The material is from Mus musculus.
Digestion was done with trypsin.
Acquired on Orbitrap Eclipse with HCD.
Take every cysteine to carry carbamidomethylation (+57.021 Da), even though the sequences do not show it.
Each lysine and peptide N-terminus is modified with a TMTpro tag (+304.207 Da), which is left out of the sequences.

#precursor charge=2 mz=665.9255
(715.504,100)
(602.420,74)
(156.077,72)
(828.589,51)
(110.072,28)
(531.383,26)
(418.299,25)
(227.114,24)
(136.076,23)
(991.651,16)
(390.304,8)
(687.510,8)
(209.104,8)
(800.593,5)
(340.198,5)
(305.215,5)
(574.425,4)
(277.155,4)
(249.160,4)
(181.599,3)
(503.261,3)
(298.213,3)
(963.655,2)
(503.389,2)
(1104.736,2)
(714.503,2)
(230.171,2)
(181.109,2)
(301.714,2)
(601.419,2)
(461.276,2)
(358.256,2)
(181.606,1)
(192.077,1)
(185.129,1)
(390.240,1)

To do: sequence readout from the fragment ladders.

The precursor at m/z 665.9255, charge 2+, has a neutral mass of 1329.836 Da.

y series, C-terminal residue first, counted from water plus a proton (19.018):
y1 156.077: +137.059 = H
y2 227.114: +71.037 = A
y3 340.198: +113.084 = L/I
y4 503.261: +163.063 = Y
How far from the last y ion to MH+? 827.58 = an unassigned stretch

b series, read from the N-terminus, beginning at a proton (1.007):
b1 418.299: +417.292 = L/I with the terminal +304.21
b2 531.383: +113.084 = L/I
b3 602.420: +71.037 = A
b4 715.504: +113.084 = L/I
b5 828.589: +113.085 = L/I
b6 991.651: +163.062 = Y
b7 1104.736: +113.085 = L/I
The whole peptide (MH+ - H2O) lies 208.10 above the last b ion, matching tentatively A + H, order unknown

It matches LLALIYLAH, which is 1329.834 Da by calculation. Caveat: nothing in these steps tells L from I.

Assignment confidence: high, 99%
Annotation:
Imm-H	110.072
Imm-Y	136.076
y1	156.077
int. LA	185.129
y2-18	209.104
y2	227.114
int. IY-28	249.160
int. IY	277.155
int. LAL	298.213
whole tag	305.215
y3	340.198
int. LIY	390.240
a1	390.304
b1	418.299
int. ALIY	461.276
y4	503.261
a2	503.389
b2	531.383
a3	574.425
b3	602.420
a4	687.510
b4	715.504
a5	800.593
b5	828.589
a6	963.655
b6	991.651
b7	1104.736